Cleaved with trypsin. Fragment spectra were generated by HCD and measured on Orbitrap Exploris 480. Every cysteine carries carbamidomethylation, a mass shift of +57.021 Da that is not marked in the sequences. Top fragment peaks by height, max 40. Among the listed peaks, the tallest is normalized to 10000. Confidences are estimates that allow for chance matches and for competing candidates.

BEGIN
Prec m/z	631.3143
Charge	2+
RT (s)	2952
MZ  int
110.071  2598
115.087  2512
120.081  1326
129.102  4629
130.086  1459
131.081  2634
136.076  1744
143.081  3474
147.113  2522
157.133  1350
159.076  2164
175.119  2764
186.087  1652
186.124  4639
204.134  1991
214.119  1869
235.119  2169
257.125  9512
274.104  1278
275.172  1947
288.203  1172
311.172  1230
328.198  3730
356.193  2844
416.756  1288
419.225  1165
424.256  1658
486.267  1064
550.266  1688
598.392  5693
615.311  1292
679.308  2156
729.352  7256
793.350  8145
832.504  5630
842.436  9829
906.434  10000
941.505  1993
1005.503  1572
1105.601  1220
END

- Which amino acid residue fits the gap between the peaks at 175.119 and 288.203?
  The gap is 113.084, which matches leucine or isoleucine (L/I), residue mass 113.084.

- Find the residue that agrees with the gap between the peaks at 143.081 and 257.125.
  Observed 114.044, residue mass 114.043, matched to asparagine (N).

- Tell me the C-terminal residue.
  R (arginine).

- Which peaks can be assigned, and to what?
  175.119 y1 | 288.203 y2 | 550.266 y4 | 679.308 y5 | 793.350 y6 | 906.434 y7 | 1005.503 y8 | 143.081 b2 | 257.125 b3 | 356.193 b4 | 486.267 y4-CH4SO | 615.311 y5-CH4SO | 729.352 y6-CH4SO | 842.436 y7-CH4SO | 941.505 y8-CH4SO | 115.087 a2 | 328.198 a4

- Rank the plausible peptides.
  AANVLNEDM(ox)IR - 99%

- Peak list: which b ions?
  b2, b3 and b4.

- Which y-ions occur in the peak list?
  y1, y2, y4, y5, y6, y7 and y8.

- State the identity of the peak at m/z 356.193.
  m/z 356.193: b4, the first 4 residues (AANV), charge 1+.

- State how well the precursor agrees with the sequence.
  The expected m/z is 631.3139, making the error +0.6 ppm.